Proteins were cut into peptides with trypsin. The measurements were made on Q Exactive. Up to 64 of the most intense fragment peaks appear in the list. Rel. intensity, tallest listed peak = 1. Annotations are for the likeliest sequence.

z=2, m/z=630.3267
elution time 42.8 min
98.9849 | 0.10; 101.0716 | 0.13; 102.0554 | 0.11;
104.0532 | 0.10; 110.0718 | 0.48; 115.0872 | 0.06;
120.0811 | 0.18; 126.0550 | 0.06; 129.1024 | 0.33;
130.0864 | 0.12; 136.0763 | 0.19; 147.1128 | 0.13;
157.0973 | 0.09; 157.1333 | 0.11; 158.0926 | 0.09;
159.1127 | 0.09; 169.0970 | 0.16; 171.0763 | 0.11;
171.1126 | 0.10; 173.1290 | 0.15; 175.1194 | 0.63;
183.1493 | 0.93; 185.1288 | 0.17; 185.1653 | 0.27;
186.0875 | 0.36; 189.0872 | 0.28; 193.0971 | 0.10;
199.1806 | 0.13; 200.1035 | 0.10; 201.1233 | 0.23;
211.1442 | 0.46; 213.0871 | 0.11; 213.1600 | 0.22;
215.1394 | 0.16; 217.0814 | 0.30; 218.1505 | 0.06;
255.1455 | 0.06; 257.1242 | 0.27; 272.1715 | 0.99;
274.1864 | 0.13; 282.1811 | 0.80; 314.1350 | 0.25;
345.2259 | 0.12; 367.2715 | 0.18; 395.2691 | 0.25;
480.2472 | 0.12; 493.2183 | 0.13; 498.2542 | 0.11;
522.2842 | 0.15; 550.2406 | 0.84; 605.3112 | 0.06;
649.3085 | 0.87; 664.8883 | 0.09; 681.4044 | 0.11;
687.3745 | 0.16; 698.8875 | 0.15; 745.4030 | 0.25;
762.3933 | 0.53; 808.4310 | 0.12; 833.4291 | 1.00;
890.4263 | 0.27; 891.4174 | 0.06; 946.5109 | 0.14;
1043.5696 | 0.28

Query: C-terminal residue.
R (arginine).

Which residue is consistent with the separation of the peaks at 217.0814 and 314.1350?
The peaks are 97.0536 apart, matching proline (P) with residue mass 97.0528.

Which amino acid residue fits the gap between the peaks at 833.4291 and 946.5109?
The distance between the peaks is 113.0818, which fits the residue mass of leucine or isoleucine (L/I), 113.0841.

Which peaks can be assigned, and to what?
{"102.06": "imm E", "158.09": "y1-NH3", "175.12": "y1", "189.09": "a2", "217.08": "b2", "282.18": "int PIA", "314.14": "b3", "480.25": "b5-H2O", "493.22": "y4", "498.25": "b5", "522.28": "y10^2+", "550.24": "y5", "649.31": "y6", "762.39": "y7", "833.43": "y8", "946.51": "y9", "1043.57": "y10"}

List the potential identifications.
SEPIAIVGASC(+57.02)R
Confidence: secure

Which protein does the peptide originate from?
Polyketide synthase (MXAN_4528, Q1D3S7), residues 36 to 47.

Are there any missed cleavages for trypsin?
No.

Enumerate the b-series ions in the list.
b2, b3 and b5.